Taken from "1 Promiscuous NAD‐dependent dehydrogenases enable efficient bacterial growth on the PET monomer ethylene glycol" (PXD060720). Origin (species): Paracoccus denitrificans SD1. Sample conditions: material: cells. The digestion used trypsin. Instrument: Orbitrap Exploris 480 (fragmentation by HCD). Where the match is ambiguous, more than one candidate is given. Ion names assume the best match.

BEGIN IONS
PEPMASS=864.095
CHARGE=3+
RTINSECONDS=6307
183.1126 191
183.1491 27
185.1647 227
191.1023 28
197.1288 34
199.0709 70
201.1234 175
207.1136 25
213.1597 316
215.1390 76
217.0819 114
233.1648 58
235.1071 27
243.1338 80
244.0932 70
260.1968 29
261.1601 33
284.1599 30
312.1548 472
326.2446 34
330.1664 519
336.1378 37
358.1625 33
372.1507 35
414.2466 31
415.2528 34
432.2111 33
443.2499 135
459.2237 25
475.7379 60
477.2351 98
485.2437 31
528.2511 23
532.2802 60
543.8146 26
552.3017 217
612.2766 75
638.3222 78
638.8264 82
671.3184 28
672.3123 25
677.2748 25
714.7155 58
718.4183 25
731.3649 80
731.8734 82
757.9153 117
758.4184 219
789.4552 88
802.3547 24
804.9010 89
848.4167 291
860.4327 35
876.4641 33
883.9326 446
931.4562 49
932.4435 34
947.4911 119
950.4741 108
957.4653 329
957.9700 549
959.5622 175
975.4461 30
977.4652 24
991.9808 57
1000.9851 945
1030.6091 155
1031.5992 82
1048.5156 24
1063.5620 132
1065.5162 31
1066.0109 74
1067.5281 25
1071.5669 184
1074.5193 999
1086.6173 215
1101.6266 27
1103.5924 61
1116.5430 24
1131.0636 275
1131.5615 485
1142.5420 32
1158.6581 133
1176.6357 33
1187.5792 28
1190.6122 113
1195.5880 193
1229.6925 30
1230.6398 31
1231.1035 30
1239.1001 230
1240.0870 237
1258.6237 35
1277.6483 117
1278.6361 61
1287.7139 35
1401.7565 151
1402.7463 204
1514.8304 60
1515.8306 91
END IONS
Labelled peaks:
mz,ion
183.11,b2-H2O
185.16,int VI-CO
199.07,int SE-H2O
201.12,b2
207.11,int FS-CO
213.16,int VI
215.14,int EL-CO
217.08,int SE
233.16,int LF-CO
235.11,int FS
243.13,int EL
261.16,int LF
312.15,b3-H2O
330.17,b3
415.25,a4
443.25,b4
477.24,int SELF
552.30,y9^2+
638.32,y11^2+
638.83,y11^2+ iso1
731.36,y12^2+
731.87,y12^2+ iso1
804.90,y13^2+
848.42,y14^2+
883.93,y15^2+
947.49,y8
957.47,y16^2+
957.97,y16^2+ iso1
991.98,y17-H2O^2+
1000.99,y17^2+
1065.52,y18-H2O^2+
1066.01,y18-NH3^2+
1074.52,y18^2+
1103.59,y9
1131.06,y19^2+
1131.56,y19^2+ iso1
1195.59,y20^2+
1239.10,y21^2+
1258.62,y11-NH3
Leading candidate: ISELFSFASFWGDRPYVIQGDR
Est. probability: 99%
Modifications: none
Molecular formula: C121H172N30O34
Monoisotopic mass: 2589.2652 Da
Intensity explained: 67%
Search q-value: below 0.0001
Source protein: AMP-dependent synthetase and ligase (Pden_3230, A1B717)
Observed mass: 2589.263 Da
Order not fixed by the main ion series: G12-D13, P15-R22